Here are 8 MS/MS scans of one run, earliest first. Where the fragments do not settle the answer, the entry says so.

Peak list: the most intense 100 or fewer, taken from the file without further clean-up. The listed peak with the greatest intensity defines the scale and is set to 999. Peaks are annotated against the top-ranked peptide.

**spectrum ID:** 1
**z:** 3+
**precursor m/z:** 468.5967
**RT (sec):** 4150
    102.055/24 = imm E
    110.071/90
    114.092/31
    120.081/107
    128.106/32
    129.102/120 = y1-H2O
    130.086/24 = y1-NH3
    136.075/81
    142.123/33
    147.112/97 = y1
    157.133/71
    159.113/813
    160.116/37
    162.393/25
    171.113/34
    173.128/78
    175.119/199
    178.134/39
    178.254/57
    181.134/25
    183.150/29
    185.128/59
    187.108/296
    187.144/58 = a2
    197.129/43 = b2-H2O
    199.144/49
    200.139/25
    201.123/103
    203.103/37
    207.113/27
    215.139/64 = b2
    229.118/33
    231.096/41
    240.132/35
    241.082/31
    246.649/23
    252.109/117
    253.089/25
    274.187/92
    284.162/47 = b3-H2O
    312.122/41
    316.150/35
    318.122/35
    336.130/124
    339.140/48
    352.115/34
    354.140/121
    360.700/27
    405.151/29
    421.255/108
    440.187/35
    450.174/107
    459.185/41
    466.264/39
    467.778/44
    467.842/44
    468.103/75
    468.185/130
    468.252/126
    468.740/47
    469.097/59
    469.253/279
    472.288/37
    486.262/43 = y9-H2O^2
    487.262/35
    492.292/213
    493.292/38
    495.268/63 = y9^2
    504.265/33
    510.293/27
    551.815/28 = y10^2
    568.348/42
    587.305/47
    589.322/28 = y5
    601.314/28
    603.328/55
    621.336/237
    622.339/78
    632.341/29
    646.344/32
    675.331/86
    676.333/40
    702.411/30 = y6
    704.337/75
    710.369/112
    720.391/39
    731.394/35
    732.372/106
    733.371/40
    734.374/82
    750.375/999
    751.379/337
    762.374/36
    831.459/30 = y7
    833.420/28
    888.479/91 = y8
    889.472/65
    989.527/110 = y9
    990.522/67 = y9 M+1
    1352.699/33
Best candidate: ITSLTGELENAKK
Match probability: 0.90
Alternative assignments: n/a

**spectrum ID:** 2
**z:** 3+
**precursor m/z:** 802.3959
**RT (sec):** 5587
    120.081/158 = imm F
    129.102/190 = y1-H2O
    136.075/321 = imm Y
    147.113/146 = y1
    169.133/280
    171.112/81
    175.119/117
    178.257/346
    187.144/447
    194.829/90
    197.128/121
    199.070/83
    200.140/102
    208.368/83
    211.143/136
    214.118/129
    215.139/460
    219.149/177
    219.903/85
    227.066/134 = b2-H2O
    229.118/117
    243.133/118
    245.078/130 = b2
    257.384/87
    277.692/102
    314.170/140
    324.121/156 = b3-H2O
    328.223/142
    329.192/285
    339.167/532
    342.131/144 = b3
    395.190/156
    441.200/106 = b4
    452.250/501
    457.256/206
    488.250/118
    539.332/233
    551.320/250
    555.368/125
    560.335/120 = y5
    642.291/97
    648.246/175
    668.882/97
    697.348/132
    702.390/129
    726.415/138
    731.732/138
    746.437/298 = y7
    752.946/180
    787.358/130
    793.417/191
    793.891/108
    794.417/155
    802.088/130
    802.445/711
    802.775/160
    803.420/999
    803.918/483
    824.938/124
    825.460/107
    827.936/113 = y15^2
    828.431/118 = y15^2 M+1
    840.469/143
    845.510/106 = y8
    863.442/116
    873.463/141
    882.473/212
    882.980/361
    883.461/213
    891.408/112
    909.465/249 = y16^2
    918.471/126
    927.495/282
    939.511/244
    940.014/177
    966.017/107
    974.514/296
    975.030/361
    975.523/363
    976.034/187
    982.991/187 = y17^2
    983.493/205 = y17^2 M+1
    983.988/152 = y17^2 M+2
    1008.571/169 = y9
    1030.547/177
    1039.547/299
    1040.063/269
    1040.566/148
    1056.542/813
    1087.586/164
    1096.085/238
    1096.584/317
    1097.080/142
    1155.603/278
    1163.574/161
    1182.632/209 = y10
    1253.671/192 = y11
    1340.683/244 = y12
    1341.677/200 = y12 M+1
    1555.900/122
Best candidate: EDPVFYSNLSAC[+71.0371]YVSVGDLKK
Match probability: 0.90
Alternative assignments: n/a

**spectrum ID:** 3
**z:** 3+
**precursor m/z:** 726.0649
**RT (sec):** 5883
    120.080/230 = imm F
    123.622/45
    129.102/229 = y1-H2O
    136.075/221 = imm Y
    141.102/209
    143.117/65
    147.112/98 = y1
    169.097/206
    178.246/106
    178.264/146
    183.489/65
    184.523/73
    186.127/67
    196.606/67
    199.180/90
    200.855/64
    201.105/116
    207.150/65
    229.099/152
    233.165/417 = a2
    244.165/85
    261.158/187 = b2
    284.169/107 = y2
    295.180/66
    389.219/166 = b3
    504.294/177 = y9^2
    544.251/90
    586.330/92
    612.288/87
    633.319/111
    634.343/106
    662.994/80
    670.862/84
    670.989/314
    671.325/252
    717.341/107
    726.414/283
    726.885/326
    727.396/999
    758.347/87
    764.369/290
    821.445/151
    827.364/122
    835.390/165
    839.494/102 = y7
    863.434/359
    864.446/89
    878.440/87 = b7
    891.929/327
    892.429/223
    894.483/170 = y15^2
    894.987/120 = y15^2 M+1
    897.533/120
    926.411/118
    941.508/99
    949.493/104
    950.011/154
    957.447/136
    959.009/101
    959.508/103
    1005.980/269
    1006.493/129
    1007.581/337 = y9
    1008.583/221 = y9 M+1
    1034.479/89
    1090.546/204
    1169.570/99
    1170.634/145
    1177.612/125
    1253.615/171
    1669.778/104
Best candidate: FLQFINDKYPALDITLHK
Match probability: 0.90
Alternative assignments: n/a

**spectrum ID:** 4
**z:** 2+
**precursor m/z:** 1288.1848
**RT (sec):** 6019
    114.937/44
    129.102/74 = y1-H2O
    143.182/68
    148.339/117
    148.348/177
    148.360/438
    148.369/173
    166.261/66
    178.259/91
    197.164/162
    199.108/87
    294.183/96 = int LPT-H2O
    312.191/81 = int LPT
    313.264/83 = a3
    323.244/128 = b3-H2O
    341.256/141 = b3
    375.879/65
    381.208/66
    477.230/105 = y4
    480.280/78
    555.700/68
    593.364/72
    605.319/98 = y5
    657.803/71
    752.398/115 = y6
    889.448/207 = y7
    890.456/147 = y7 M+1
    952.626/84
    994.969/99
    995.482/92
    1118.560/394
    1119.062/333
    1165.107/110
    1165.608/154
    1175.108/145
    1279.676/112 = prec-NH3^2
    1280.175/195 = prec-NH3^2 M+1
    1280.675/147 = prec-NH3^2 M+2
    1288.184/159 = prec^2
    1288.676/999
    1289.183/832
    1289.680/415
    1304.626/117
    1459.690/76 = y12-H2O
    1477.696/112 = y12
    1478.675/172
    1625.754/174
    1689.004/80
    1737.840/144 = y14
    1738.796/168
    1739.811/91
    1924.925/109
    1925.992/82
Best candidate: KVLPTLSVLFC[+71.0371]GEIDHFKNDTK
Match probability: 0.90
Alternative assignments: n/a

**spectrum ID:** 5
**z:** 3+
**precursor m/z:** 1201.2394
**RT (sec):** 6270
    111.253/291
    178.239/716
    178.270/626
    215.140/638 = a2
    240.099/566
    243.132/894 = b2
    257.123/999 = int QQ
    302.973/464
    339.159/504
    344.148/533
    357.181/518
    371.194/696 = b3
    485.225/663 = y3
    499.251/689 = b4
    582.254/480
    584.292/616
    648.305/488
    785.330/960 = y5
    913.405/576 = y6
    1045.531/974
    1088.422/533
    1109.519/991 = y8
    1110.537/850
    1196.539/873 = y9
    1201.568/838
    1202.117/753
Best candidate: LEQQVNELVNSINSEYGNLNFSPVQHYYM[+15.9949]R
Match probability: 0.90
Alternative assignments: n/a

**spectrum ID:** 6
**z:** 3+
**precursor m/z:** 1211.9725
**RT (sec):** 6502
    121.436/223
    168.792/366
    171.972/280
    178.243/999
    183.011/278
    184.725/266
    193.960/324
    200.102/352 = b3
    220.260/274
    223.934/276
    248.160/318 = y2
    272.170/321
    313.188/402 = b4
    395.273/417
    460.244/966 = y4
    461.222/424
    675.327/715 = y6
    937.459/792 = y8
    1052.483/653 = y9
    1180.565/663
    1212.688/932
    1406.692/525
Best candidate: AGALLGIGISASGVHDGEVEPALLLLQDYVTNPDTK
Match probability: 0.90
Alternative assignments: n/a

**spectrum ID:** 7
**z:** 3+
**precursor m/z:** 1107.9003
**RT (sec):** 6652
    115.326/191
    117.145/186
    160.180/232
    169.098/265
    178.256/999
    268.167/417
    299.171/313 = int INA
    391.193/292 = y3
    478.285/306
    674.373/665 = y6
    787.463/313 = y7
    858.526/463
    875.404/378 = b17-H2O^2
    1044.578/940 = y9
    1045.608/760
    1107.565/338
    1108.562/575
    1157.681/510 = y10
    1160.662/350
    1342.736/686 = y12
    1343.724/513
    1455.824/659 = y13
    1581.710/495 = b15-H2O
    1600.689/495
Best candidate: LIGTEIMHNDDSDGTPAVINAIWALGLISER
Match probability: 0.60
Alternative assignments: n/a

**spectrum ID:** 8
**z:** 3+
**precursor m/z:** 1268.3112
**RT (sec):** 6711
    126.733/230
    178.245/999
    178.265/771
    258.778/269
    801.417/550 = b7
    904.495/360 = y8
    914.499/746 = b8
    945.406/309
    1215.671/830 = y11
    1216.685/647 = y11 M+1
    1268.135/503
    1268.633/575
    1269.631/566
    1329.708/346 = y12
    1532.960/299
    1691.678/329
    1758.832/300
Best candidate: LLSDLMQLPNM[+15.9949]AWDTIVEQSTANPTLLLDSETVK
Match probability: 0.60
Alternative assignments: n/a

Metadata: The protease used was trypsin. Fragmentation: HCD.